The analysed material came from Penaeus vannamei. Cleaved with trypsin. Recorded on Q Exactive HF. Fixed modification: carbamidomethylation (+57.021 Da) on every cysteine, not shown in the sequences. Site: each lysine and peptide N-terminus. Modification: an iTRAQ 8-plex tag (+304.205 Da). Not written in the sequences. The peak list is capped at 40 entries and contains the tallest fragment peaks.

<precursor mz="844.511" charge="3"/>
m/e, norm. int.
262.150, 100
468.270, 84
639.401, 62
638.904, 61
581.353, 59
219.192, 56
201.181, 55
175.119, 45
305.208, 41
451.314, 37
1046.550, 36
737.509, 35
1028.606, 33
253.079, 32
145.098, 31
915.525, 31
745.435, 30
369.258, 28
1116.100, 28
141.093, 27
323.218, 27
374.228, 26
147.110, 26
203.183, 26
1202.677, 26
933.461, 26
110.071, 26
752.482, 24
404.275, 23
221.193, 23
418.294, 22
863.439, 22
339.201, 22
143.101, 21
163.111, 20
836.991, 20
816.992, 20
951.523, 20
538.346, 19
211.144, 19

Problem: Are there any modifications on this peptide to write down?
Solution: No, none to report.

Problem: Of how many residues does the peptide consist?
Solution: A total of 14 residues.

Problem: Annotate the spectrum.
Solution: 451.314: y1, 538.346: y2, 639.401: y3, 752.482: y4, 737.509: b1, 369.258: b1^2+, 638.904: b6^2+, 816.992: b9^2+

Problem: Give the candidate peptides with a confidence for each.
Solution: KPIITDVQEFITSK, 0.99

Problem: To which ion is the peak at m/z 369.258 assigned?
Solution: m/z 369.258 represents b1^2+, namely the first residue (K), charge 2+.

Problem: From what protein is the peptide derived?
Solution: Microsomal triglyceride transfer protein large subunit (C7M84_021238, A0A3R7LWE3), residues 266 to 279.